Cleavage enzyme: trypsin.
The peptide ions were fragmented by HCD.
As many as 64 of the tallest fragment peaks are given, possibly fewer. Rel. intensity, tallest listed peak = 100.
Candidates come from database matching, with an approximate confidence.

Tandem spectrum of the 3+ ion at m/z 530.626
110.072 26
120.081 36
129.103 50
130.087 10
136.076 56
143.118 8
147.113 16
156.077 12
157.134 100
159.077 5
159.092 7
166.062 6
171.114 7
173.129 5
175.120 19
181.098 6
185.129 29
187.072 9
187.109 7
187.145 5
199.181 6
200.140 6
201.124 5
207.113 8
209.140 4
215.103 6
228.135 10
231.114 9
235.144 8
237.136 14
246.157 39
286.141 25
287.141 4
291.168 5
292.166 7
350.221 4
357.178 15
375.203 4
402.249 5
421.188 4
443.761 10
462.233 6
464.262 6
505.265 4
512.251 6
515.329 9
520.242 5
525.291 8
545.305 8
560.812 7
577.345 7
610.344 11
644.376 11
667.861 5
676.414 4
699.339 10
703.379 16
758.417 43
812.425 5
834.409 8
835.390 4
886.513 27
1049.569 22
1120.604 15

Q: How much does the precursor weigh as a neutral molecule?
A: That works out to 1588.856 Da: (m/z − 1.00728) × 3.

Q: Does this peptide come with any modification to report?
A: No, nothing to report.

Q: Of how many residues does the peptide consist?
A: Residues: 14.

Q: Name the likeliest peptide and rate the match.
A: AIADVAYKNEINLR
Probability: 99%

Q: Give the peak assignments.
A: 157.13 is a2+; 136.08 is imm. Y; 758.42 is y6+; 185.13 is b2+; 886.51 is y7+; 286.14 is int(ADV); 1049.57 is y8+; 175.12 is y1+; 703.38 is y12++; 1120.60 is y9+; 357.18 is int(NEI); 644.38 is y5+; 610.34 is y10++; 443.76 is y7++; 228.14 is int(IN); 515.33 is y4+; 187.07 is int(AD); 525.29 is y8++; 143.12 is int(VA-CO); 171.11 is int(VA); 292.17 is int(YK); 187.11 is int(DV-CO); 560.81 is y9++; 200.14 is int(IN-CO); 215.10 is int(DV); 667.86 is y11++; 402.25 is y3+; 159.08 is int(AD-CO)

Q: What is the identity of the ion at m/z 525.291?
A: It is y8++ at m/z 525.291: the last 8 residues (YKNEINLR), charge 2+.

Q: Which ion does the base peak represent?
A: The signal at m/z 157.134 corresponds to a2+, namely the first 2 residues (AI), charge 1+, minus CO.

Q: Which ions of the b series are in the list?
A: b2.